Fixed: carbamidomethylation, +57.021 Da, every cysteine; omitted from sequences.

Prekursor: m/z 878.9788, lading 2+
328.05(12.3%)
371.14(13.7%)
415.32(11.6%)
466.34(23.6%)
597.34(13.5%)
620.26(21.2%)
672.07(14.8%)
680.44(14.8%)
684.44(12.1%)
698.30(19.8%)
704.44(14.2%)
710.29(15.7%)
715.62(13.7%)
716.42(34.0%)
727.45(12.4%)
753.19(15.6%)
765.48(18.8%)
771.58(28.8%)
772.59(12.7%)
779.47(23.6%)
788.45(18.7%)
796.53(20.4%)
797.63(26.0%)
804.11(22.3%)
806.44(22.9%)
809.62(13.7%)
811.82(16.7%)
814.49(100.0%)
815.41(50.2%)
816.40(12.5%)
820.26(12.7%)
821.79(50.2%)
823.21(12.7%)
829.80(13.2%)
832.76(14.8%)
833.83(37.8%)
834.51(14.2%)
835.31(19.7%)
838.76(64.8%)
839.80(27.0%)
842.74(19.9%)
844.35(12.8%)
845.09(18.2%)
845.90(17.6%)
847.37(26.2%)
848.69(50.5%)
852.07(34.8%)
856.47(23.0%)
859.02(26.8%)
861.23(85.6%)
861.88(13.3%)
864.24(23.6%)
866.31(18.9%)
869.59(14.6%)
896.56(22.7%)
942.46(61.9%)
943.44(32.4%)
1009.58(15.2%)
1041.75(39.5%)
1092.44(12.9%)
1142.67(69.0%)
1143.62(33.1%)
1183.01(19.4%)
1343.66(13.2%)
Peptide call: DVLSSITVKPCPEAIK (confident, 99%)
PTMs: only the fixed ones | Formula: C77H133N19O25S | Theoretical neutral mass: 1755.9441 Da | Explained intensity: 32% | Bond coverage: 7 of 15 | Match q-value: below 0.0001 | Protein: Tetraspanin (CD9, A0A8C0TCZ9) | Residues the ladder does not order: V2-L3, S5-I6, P10-K16
Peak assignments: 328.05: b3, 415.32: b4, 597.34: b6-H2O, 672.07: y12^2, 698.30: b7-H2O, 715.62: y13^2, 716.42: b7, 796.53: y7-H2O, 814.49: y7, 821.79: y15^2, 942.46: y8, 943.44: y8 isotope, 1041.75: y9, 1142.67: y10, 1143.62: y10 isotope

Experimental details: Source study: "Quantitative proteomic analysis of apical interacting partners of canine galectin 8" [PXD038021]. Organism of origin: Canis lupus familiaris. Recorded for this sample: treatment: GST-galectin 8 pull-down; extract: apical biotinylation and two-step affinity purification. Proteins were subjected to digestion with trypsin. The measurements used LTQ Orbitrap Elite as the mass spectrometer and CID for fragmentation. Expect fragment mass errors of up to 0.5 m/z.